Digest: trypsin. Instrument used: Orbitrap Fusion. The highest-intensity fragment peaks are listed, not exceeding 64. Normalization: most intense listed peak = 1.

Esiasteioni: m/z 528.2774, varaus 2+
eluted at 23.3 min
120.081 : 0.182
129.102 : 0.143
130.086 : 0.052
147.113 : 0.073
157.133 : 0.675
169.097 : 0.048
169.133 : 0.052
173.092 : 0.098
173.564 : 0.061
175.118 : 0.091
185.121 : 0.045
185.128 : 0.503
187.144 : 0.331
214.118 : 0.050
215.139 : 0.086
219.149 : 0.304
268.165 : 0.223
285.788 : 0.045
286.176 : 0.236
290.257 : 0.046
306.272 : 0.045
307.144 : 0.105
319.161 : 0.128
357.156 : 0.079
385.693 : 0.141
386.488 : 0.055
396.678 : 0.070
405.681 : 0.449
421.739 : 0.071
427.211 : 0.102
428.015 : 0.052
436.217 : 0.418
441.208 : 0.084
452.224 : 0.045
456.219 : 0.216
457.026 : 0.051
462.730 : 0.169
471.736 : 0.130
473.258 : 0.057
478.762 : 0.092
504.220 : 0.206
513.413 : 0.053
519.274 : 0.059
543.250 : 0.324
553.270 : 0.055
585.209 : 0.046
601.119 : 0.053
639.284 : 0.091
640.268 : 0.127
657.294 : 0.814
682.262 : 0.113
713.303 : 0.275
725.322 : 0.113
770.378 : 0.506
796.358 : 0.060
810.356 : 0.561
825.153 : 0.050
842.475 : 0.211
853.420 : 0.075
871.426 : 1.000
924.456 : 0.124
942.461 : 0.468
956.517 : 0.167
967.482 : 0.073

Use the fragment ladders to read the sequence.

The precursor m/z of 528.2774 at charge 2+ translates to a neutral mass of 1054.540 Da.

y series from the C-terminal end, starting value H2O + H+ (19.018):
y1 147.113: +128.095 = K
y3 319.161: +172.048 = a gap that may be D + G (this step gives no order)
y4 456.219: +137.058 = H
y5 543.250: +87.031 = S
y6 657.294: +114.044 = N
y7 770.378: +113.084 = L/I
y8 871.426: +101.048 = T
y9 942.461: +71.035 = A
Subtracting the last y ion from MH+: 113.09 = L/I

b fragments, read from the N-terminus, starting with one proton (1.007):
b2 185.128: +184.121 = a gap that may be A + L/I (this step gives no order)
b3 286.176: +101.048 = T

What the steps support is LATLNSH{172.048}K; they leave the rest open. L is written for L/I.

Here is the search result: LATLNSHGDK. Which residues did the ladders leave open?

The gap of 172.048 is GD, calculated 172.048.
Whole peptide: calculated 1054.541 Da, measured 1054.540.

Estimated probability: 99%
Fragment annotation: 129.102 is y1-H2O, 130.086 is y1-NH3, 147.113 is y1, 157.133 is a2, 173.092 is int(AT), 185.128 is b2, 187.144 is int(TL-CO), 215.139 is int(TL), 268.165 is b3-H2O, 286.176 is b3, 319.161 is y3, 385.693 is y7²⁺, 427.211 is y8-H2O²⁺, 436.217 is y8²⁺, 452.224 is int(LNSH), 456.219 is y4, 462.730 is y9-H2O²⁺, 471.736 is y9²⁺, 519.274 is parent-H2O²⁺, 543.250 is y5, 639.284 is y6-H2O, 640.268 is y6-NH3, 657.294 is y6, 770.378 is y7, 853.420 is y8-H2O, 871.426 is y8, 924.456 is y9-H2O, 942.461 is y9